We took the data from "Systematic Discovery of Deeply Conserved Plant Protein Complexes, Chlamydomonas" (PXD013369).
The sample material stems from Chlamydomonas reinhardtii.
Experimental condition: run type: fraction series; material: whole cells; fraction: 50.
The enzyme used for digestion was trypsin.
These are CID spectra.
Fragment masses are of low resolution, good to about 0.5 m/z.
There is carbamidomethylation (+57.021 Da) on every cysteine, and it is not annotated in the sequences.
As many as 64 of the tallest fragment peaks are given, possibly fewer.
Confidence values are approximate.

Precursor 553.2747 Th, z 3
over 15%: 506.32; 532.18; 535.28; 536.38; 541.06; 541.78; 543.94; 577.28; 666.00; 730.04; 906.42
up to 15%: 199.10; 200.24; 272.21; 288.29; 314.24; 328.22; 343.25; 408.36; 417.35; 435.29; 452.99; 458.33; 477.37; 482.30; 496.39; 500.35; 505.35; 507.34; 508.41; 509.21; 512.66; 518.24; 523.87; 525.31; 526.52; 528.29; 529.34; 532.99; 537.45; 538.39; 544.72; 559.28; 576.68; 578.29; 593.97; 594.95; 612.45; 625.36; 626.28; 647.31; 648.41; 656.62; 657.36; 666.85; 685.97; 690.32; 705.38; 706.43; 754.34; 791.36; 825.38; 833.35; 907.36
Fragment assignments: 288.29 [y2 +LR] | 435.29 [y3 +M[Oxidation]] | 506.32 [y4 +A] | 577.28 [y5 +A] | 705.38 [y6 +Q] | 833.35 [y7 +Q] | 496.39 [y9++ +SA] | 666.00 [y14++] | 730.04 [y15++ +Q] | 200.24 [b2 +AQ] | 328.22 [b3 +Q] | 482.30 [b5 +PG] | 754.34 [b9] | 825.38 [b10 +A] | 541.06 [b12++ +QQ] | 576.68 [b13++ +A] | 685.97 [b15++ +AM[Oxidation]] | 535.28 [b6-H2O] | 532.18 [b12-H2O++] | 507.34 [y4 isotope] | 578.29 [y5 isotope] | 706.43 [y6 isotope]
Best candidate: AQQPGAGGSAQQAAM[Oxidation]LR [99%]
Modifications: oxidation on M15; Formula: C66H112N24O24S; Bonds covered: 11 of 16; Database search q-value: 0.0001; Protein's organism: Chlamydomonas reinhardtii